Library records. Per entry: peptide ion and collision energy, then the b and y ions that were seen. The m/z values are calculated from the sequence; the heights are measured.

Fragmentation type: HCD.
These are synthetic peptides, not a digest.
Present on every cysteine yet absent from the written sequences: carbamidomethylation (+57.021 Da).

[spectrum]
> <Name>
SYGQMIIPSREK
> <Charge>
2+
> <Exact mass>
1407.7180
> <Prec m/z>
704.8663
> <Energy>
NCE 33
mz, intensity, Annotation
147.113, 1.1, y_1
251.103, 22.2, b_2
276.155, 0.7, y_2
308.124, 4.7, b_3
365.216, 0.3, y_6++
421.758, 0.3, y_7++
432.257, 1.6, y_3
436.183, 11.8, b_4
487.279, 1.7, y_8++
519.289, 3.1, y_4
551.308, 1.4, y_9++
567.223, 10.6, b_5
579.819, 6.1, y_10++
616.341, 100.0, y_5
661.350, 1.7, y_11++
680.307, 6.3, b_6
729.425, 48.5, y_6
793.391, 0.9, b_7
842.509, 40.3, y_7
973.550, 32.8, y_8
1101.609, 2.7, y_9
1133.577, 0.5, b_10
1158.630, 14.8, y_10
1262.620, 0.5, b_11
1321.693, 0.3, y_11

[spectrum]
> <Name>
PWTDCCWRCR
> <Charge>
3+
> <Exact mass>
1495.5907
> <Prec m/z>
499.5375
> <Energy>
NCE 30
mz, intensity, Annotation
284.139, 9.0, b_2
335.150, 1.1, y_2
491.251, 0.7, y_3
499.199, 23.6, y_6++
556.713, 8.5, y_7++
607.237, 80.0, y_8++
661.747, 0.6, b_9++
700.276, 100.0, y_9++

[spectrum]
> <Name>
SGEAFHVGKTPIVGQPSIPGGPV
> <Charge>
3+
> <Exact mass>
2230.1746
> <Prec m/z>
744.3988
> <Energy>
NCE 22
mz, intensity, Annotation
215.139, 32.5, y_2
272.160, 7.0, y_3
329.182, 2.0, y_4
426.235, 100.0, y_5
612.822, 1.4, b_12++
662.356, 2.2, b_13++
723.404, 3.1, y_8
728.336, 2.6, b_7
754.896, 12.6, b_15++
846.939, 8.5, b_17++
903.481, 91.8, b_18++
952.007, 1.9, b_19++
980.518, 6.7, b_20++
1009.029, 37.9, b_21++

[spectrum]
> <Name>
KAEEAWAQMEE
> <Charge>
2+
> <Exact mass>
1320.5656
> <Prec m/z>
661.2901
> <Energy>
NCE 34
mz, intensity, Annotation
148.060, 100.0, y_1
200.139, 4.0, b_2
277.103, 15.8, y_2
329.182, 7.1, b_3
358.174, 5.3, b_6++
393.693, 7.9, b_7++
408.144, 14.3, y_3
457.722, 1.8, b_8++
458.225, 8.7, b_4
529.262, 16.7, b_5
536.202, 1.9, y_4
607.239, 0.9, y_5
715.341, 22.4, b_6
786.378, 19.5, b_7
793.319, 0.7, y_6
914.437, 27.7, b_8
1045.477, 8.5, b_9
1174.520, 1.1, b_10

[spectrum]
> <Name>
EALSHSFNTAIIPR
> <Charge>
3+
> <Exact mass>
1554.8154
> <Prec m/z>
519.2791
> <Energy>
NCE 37
mz, intensity, Annotation
175.119, 29.6, y_1
201.087, 5.5, b_2
272.172, 50.4, y_2
385.256, 46.4, y_3
498.340, 100.0, y_4
569.377, 33.6, y_5
670.425, 13.2, y_6
784.468, 4.0, y_7
886.405, 4.0, b_8
931.536, 6.1, y_8
1018.568, 7.8, y_9

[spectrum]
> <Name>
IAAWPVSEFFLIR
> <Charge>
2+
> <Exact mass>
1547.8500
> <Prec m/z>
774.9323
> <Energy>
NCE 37
mz, intensity, Annotation
175.119, 14.5, y_1
185.128, 36.8, b_2
256.166, 23.0, b_3
288.203, 2.7, y_2
401.287, 4.0, y_3
695.424, 8.9, y_5
824.466, 5.4, y_6
911.499, 23.3, y_7
1010.567, 11.2, y_8
1107.620, 100.0, y_9
1293.699, 4.9, y_10
1364.736, 4.3, y_11

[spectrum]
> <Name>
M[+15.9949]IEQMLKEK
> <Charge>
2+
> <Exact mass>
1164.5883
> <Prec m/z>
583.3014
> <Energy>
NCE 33
mz, intensity, Annotation
147.113, 56.0, y_1
261.127, 39.3, b_2
276.155, 22.9, y_2
390.169, 25.2, b_3
404.250, 31.8, y_3
453.242, 6.2, y_7++
509.784, 7.1, y_8++
517.334, 19.2, y_4
518.228, 9.2, b_4
648.375, 22.4, y_5
649.268, 7.9, b_5
776.433, 25.8, y_6
905.476, 100.0, y_7
1018.560, 7.7, y_8
1019.490, 5.2, b_8